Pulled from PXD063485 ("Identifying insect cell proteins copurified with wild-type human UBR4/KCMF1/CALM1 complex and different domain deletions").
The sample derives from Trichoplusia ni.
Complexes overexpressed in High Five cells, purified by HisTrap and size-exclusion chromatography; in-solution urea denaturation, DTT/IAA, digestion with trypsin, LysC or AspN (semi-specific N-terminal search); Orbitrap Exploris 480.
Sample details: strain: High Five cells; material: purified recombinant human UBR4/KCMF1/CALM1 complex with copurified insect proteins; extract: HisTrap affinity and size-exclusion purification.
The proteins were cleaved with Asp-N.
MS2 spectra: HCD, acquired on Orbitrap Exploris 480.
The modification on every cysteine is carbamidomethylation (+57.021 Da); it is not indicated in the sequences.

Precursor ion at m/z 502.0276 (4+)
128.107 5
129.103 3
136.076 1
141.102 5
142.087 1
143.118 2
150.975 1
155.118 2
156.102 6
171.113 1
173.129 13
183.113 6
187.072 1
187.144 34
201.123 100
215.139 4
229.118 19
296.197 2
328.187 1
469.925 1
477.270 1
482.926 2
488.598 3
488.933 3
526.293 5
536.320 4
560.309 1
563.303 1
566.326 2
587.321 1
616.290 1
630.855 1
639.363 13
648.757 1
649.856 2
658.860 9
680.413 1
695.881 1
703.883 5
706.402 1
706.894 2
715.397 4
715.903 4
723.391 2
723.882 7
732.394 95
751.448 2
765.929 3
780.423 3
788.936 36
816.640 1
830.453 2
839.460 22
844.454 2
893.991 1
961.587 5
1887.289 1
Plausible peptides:
* DIVTIGECRPLSKTIRF (very strong, 99%)
Chemical formula: C88H149N25O26S; Bond coverage: 9 of 16; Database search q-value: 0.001; Residues the ladder does not order: D1-I2, C8-R9, P10-L11, S12-K13, T14-F17
Fragment assignments: 201.12 is a2; 732.39 is y12^2; 788.94 is y13^2; 187.14 is int TI-28; 839.46 is y14^2; 229.12 is b2; 639.36 is y10^2; 723.88 is y12-17^2; 961.59 is y8; 526.29 is y13^3; 703.88 is y11^2; 215.14 is int TI; 536.32 is y4; 488.93 is y12^3 M+1; 488.60 is y12^3; 780.42 is y13-17^2; 830.45 is y14-18^2; 751.45 is y6; 143.12 is int IG-28; 723.39 is y12-18^2; 630.86 is y10-17^2; 171.11 is int IG; 328.19 is b3; 187.07 is int GE